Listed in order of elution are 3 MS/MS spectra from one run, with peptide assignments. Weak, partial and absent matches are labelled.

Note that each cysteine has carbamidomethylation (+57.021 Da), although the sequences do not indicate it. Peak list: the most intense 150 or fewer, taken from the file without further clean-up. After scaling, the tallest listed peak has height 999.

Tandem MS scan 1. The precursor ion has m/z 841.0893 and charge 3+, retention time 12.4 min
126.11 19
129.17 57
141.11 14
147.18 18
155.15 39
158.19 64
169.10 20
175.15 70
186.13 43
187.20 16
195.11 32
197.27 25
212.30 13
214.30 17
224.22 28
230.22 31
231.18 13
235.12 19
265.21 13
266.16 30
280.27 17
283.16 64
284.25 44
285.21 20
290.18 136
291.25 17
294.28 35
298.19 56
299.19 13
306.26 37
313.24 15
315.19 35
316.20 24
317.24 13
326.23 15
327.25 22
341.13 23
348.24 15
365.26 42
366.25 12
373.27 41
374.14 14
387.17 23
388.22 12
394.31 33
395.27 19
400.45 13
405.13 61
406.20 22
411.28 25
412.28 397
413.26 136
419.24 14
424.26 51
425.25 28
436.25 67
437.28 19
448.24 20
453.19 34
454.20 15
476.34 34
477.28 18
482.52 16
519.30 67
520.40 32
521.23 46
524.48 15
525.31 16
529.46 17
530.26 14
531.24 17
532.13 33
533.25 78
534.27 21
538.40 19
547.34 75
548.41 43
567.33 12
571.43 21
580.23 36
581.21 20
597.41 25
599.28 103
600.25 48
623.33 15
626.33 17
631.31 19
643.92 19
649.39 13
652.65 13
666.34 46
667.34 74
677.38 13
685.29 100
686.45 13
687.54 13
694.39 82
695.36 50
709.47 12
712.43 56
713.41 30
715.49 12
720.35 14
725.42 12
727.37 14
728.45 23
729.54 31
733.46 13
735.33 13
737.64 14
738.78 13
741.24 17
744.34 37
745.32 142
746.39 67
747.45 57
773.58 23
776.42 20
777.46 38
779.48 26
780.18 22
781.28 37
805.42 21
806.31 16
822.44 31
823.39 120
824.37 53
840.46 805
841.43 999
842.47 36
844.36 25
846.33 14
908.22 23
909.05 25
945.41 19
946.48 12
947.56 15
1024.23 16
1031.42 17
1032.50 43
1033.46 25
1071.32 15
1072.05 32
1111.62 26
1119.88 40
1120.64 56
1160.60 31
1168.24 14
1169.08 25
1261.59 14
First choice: NAPPPTKPVETQTQSTVPDKN[+0.9840]DR (confidence 0.98)
Theoretical neutral mass: 2520.2456 Da
Precursor error: +0.2 ppm
Intensity explained: 14%
Bond coverage: 12 of 22
Matched peaks:
745.32  y6
290.18  y2
533.25  y4
175.15  y1
746.39  y6 M+1
283.16  b3
405.13  y3
1032.50  y9
186.13  b2
373.27  y6++
1160.60  y10
266.16  b3-NH3
1033.46  y9 M+1
844.36  y7
387.17  y3-H2O
406.20  y3 M+1
534.27  y4 M+1
169.10  b2-NH3
945.41  y8
727.37  y6-H2O
1261.59  y11
946.48  y8 M+1

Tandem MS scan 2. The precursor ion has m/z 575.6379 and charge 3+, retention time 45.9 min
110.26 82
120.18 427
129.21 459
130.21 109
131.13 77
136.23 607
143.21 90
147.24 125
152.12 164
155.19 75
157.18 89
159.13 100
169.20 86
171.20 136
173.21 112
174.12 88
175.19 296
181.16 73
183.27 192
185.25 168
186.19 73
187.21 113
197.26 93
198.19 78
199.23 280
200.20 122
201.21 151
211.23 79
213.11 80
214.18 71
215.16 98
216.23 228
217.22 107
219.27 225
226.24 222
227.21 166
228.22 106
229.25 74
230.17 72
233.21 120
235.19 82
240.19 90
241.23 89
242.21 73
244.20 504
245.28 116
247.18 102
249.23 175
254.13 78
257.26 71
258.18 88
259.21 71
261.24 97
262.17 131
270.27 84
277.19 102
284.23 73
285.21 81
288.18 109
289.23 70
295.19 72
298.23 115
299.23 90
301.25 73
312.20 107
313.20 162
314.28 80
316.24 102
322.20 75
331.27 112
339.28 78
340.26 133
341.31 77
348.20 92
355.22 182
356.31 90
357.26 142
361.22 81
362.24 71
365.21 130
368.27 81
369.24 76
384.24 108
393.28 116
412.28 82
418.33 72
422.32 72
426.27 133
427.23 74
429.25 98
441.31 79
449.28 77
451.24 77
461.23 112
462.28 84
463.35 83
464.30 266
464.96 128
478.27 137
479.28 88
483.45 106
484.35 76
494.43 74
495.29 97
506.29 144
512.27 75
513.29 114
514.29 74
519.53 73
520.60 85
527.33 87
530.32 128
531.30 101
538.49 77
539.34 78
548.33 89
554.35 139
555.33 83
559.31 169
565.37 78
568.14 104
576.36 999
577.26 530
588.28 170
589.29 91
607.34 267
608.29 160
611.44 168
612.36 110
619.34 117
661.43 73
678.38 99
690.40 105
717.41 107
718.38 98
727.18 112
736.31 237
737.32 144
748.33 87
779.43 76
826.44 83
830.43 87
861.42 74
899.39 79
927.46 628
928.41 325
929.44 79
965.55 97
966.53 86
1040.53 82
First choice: KVGVGLGTNYEEW[+3.9949]LR (confidence 0.90)
Theoretical neutral mass: 1723.8893 Da
Precursor error: +1.5 ppm
Intensity explained: 13%
Bond coverage: 11 of 14
Matched peaks:
136.23  imm Y
175.19  y1
607.34  y4
736.31  y5
611.44  b7
737.32  y5 M+1
554.35  b6
478.27  y3
288.18  y2
384.24  b4
826.44  b9
285.21  b3
899.39  y6
441.31  b5
257.26  a3

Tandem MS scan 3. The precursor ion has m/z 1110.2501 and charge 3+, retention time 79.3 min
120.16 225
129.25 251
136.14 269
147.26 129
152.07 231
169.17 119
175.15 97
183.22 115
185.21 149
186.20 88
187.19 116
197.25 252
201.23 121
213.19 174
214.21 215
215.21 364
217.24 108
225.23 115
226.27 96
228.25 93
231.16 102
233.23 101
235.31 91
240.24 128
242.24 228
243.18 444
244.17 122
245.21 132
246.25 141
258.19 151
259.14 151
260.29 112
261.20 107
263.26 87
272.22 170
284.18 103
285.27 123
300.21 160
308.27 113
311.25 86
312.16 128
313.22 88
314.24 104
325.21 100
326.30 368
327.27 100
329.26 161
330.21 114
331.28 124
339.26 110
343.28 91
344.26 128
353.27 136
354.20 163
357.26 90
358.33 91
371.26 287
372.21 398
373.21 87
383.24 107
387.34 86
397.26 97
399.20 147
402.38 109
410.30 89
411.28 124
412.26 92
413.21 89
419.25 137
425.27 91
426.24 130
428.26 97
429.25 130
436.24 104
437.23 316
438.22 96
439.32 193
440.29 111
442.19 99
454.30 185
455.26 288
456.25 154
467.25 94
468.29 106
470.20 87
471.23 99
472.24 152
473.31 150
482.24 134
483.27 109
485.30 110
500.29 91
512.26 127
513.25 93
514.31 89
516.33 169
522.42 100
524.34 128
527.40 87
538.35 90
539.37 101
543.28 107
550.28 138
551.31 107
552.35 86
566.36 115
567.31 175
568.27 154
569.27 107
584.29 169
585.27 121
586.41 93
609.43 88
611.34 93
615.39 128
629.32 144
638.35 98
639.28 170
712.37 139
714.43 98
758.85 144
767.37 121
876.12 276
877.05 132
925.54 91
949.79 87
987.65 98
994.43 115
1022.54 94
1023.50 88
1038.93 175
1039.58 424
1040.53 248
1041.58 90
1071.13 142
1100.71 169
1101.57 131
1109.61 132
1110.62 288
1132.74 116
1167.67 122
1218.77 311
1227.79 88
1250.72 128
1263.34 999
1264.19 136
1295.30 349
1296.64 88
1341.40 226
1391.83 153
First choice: QLETLAEQVGVDFFPSDVGQKPVDIVNAALK as its M+1 isotope (confidence 0.40); else Q[+0.9840]LETLAEQVGVDFFPSDVGQKPVDIVNAALK (confidence 0.35); else QLETLAEQVGVDFFPSDVGQ[+0.9840]KPVDIVNAALK (confidence 0.05)
Matched peaks (top candidate):
1263.34  y24-H2O++
243.18  y2-NH3
1039.58  y10
371.26  b3
876.12  y17++
1040.53  y10 M+1
242.24  b2 or y2-H2O
120.16  imm F
214.21  a2
516.33  y5
472.24  b4
147.26  y1
615.39  y6
331.28  y3
1167.67  y11
402.38  y4
949.79  y18++

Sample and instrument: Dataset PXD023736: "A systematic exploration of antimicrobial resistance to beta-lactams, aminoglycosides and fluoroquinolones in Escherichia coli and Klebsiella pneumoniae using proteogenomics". The origin of the sample is Escherichia coli. Sample details: material: cell pellet; medium: Mueller-Hinton II broth; time: overnight culture. Peptides were generated by digestion with trypsin. Measured on Orbitrap Fusion Lumos (HCD). Low-resolution MS/MS; allow 0.5 m/z on fragment masses.